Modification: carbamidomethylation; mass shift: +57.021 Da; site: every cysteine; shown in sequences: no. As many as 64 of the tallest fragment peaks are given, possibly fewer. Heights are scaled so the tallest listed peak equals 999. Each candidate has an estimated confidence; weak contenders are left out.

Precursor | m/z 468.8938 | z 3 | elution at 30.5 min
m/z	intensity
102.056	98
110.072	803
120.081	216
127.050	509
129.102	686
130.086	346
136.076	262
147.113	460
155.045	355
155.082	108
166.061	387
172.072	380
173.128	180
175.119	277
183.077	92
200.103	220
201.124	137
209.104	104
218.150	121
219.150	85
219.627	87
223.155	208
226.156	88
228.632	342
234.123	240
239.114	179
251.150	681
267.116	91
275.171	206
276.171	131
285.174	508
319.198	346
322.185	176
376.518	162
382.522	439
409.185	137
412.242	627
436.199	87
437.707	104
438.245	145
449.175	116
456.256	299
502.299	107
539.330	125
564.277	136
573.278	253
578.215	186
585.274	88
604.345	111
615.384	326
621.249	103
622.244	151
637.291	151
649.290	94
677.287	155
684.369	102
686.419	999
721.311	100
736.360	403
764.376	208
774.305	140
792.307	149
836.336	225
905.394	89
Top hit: GNPTVEVDLHTAK plus an aluminium ion in place of three protons (+23.958 Da), site not determined
How sure: probable
Precursor neutral mass: 1403.660 Da
Fragment annotation: 110.07 (Imm-H), 129.10 (y1-H2O), 130.09 (y1-NH3), 147.11 (y1), 155.05 (b2-NH3), 172.07 (b2), 201.12 (y2-NH3), 218.15 (y2), 219.63 (y4-H2O(2+)), 228.63 (y4(2+)), 276.17 (y5-H2O(2+)), 285.17 (y5(2+)), 319.20 (y3), 438.25 (y4-H2O), 456.26 (y4), 622.24 (b6), 684.37 (y6), 721.31 (b7), 836.34 (b8)

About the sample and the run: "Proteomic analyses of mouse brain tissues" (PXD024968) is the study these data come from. Sample source (organism): Mus musculus. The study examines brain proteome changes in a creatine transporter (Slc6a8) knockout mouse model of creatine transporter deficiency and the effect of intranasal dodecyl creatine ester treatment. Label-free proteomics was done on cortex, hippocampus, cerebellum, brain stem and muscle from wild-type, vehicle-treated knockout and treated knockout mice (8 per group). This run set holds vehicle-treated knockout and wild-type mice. The protein sample was treated with trypsin for digestion. Fragmentation was carried out by HCD, with Q Exactive HF as the instrument.